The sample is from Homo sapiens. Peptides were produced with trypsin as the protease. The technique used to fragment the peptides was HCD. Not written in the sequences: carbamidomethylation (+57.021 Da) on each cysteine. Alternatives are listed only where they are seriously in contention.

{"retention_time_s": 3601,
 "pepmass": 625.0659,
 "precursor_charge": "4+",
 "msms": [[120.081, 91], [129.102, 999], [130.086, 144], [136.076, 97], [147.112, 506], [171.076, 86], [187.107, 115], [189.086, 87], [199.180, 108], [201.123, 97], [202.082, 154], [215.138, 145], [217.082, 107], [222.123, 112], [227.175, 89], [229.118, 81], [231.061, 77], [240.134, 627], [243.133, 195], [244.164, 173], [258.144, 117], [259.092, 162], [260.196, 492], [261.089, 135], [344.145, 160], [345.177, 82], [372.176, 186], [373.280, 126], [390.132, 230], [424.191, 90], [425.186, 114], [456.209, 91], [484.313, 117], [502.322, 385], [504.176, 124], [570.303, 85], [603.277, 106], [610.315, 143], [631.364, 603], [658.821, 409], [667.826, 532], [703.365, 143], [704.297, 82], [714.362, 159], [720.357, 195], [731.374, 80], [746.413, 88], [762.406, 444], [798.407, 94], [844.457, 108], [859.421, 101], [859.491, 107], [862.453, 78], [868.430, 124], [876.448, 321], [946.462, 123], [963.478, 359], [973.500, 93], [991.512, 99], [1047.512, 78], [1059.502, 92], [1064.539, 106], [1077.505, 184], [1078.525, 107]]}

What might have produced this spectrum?
EKSEFKLELDDVTSNMEQ(+0.98)IIK - 99%

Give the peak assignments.
120.081 → F immonium
129.102 → y1-H2O
130.086 → y1-NH3
147.112 → y1
171.076 → int TS-H2O
189.086 → int TS
199.180 → int II-CO
201.123 → int VT
202.082 → int SN
215.138 → int LE-CO
217.082 → int SE
227.175 → int II
229.118 → int LD
231.061 → int DD
240.134 → b2-H2O
243.133 → int LE
258.144 → b2
259.092 → int EQ(+0.98)
260.196 → y2
261.089 → int ME
344.145 → int LDD
345.177 → b3
372.176 → int EQ(+0.98)I
373.280 → y3
390.132 → int MEQ(+0.98)
456.209 → b4-H2O
484.313 → y4-H2O
502.322 → y4
504.176 → int NMEQ(+0.98)
603.277 → b5-H2O
610.315 → b10++
631.364 → y5
658.821 → b11-H2O++
667.826 → b11++
731.374 → b6-H2O
762.406 → y6
844.457 → b7-H2O
859.421 → y7-NH3
876.448 → y7
946.462 → y8-NH3
963.478 → y8
973.500 → b8-H2O
991.512 → b8

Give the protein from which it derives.
Myosin-6 (MYH6, P13533), residues 1222 to 1242 (not unique: other genes encoding it, 1).